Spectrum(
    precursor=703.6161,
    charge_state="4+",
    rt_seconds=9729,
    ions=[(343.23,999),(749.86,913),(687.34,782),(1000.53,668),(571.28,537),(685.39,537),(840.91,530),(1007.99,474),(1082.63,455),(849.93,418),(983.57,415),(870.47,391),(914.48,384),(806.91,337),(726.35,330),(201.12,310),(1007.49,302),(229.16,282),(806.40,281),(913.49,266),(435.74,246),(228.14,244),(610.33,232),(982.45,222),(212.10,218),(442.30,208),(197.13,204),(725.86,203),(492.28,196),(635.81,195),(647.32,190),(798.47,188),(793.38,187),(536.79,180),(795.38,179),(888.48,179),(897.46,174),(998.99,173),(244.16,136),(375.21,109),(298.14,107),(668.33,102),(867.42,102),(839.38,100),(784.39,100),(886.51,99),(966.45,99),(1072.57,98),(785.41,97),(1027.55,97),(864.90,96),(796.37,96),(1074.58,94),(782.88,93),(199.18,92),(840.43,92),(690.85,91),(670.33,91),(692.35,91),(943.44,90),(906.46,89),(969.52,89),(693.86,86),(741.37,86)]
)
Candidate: GGNLRDKLDGN(+0.98)ELDLSLSDLNEVPVK (80%) / GGN(+0.98)LRDKLDGNELDLSLSDLNEVPVK (15%)
Measured neutral mass: 2810.435 Da
Annotation (top candidate):
- internal VP, 197.13
- internal LS, 201.12
- internal NL, 228.14
- y2-NH3, 229.16
- y3, 343.23
- y4, 442.30
- b11++, 571.28
- b12++, 635.81
- y6, 685.39
- b13++, 692.35
- b14++, 749.86
- y7, 798.47
- b15++, 806.40
- b15++ iso1, 806.91
- b16-H2O++, 840.91
- b16++, 849.93
- b17-H2O++, 897.46
- b17++, 906.46
- y8, 913.49
- b9, 969.52
- b19-NH3++, 998.99
- y9, 1000.53
- b19++, 1007.49
- b19++ iso1, 1007.99

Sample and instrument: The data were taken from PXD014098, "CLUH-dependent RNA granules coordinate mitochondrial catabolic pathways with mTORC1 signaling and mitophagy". Taxonomy: Mus musculus. Experimental condition: material: primary hepatocytes; genotype: liver-specific Cluh knockout. The peptides result from digestion with trypsin. The peptide ions were fragmented by HCD; the mass spectrometer was Q Exactive.